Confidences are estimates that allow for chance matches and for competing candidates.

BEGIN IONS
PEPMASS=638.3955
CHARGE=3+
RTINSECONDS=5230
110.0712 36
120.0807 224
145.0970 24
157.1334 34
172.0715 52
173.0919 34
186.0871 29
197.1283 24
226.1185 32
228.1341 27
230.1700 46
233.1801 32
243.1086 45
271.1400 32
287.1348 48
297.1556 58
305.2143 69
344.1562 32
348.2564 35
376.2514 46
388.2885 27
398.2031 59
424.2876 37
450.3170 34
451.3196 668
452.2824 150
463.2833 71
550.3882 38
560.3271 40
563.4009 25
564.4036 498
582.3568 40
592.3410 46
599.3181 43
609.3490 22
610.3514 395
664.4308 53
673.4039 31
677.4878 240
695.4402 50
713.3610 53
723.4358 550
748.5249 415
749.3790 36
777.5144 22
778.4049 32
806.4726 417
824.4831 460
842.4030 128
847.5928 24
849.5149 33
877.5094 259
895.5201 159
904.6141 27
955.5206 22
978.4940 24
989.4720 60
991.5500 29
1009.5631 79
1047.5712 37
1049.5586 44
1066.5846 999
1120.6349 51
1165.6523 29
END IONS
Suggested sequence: [+304.2071]-ASFITANGVALLK[+304.2071] (near certain)
PTMs: a TMTpro tag on the N-terminus and a TMTpro tag on K13 | Chemical formula: C76[13C]14H151N17[15N]4O23 | Mass error: +0.2 ppm | Share of listed intensity explained: 82% | Cleavages seen: 12 of 12 | Neutral mass: 1912.165 Da
Peak labels:
  451.3196 y(1)
  564.4036 y(2)
  677.4878 y(3)
  748.5249 y(4)
  847.5928 y(5)
  904.6141 y(6)
  376.2514 b(1)
  463.2833 b(2)
  610.3514 b(3)
  723.4358 b(4)
  824.4831 b(5)
  895.5201 b(6)
  1009.5631 b(7)
  1066.5846 b(8)
  1165.6523 b(9)
  592.3410 b(3)-18
  806.4726 b(5)-18
  877.5094 b(6)-18
  991.5500 b(7)-18
  1049.5586 b(8)-17
  348.2564 a(1)
  582.3568 a(3)
  695.4402 a(4)
  145.0970 TA-28 internal
  172.0715 NG internal
  173.0919 TA internal
  186.0871 AN internal
  228.1341 GVA internal
  243.1086 ANG internal
  271.1400 NGV internal
  287.1348 TAN internal
  344.1562 TANG internal
  120.0807 imm(F)
  305.2143 intact tag

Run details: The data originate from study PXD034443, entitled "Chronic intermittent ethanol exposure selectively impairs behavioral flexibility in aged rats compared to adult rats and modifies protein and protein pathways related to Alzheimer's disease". Material from Rattus norvegicus was analysed. Experimental condition: material: hippocampus; time: aged (70 weeks old at start); tmt mix: ethanol gavage and water gavage rats; fraction: 21. Protease for the digest: trypsin. Spectrometer: Q Exactive HF.